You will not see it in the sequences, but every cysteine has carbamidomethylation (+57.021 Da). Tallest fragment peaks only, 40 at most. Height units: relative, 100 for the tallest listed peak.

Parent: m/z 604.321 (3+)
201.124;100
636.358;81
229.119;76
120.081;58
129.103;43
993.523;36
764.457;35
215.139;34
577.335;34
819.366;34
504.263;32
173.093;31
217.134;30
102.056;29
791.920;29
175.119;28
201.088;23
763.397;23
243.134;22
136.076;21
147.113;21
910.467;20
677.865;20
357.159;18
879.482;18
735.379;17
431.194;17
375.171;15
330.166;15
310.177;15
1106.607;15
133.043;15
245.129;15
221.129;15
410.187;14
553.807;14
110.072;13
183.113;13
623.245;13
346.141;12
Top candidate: VELDTFLNDKPVQHR
Estimated confidence: confident
Other contenders: none
PTMs: none | Elemental formula: C80H127N23O25 | Explained intensity: 58% | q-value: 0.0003
Marked peaks: 175.119 (y(1)), 636.358 (y(5)), 764.457 (y(6)), 879.482 (y(7)), 993.523 (y(8)), 1106.607 (y(9)), 553.807 (y(9)(2+)), 677.865 (y(11)(2+)), 735.379 (y(12)(2+)), 791.920 (y(13)(2+)), 229.119 (b(2)), 201.124 (a(2)), 215.139 (int(EL-28)), 243.134 (int(EL)), 330.166 (int(LDT)), 102.056 (imm E), 110.072 (imm H), 120.081 (imm F)

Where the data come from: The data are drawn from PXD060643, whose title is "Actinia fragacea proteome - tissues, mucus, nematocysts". Sample from Actinia fragacea. Digestion of the proteins employed trypsin. Mass spectrometer: Q Exactive HF. Fragmentation method: HCD.